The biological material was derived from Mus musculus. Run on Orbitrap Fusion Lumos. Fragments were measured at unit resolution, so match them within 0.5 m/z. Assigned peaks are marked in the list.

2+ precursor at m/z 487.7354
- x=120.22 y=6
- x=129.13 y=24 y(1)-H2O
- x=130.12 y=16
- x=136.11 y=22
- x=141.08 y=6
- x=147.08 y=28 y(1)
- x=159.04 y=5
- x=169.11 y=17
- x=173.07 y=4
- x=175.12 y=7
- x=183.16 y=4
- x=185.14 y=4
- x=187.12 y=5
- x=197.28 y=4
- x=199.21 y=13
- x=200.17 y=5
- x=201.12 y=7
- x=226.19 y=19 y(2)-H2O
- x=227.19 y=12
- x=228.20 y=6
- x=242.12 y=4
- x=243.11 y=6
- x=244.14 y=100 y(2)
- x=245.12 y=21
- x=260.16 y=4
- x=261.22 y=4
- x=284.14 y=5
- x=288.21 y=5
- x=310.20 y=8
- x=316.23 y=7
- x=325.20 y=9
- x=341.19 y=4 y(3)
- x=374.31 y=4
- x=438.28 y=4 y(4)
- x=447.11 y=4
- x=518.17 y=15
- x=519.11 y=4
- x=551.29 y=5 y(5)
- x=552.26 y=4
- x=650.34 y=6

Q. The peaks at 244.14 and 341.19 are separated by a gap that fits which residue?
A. The gap comes to 97.05. The residue that fits is proline (P), residue mass 97.05.

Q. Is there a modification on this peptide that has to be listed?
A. Affirmative: phosphorylation on S3.

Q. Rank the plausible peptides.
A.
1) QQS[Phospho]LPPPK	98%

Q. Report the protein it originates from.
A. LIM and calponin homology domains-containing protein 1 (Limch1, Q3UH68), residues 491 to 498.

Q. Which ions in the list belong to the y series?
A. y1, y2, y3, y4 and y5.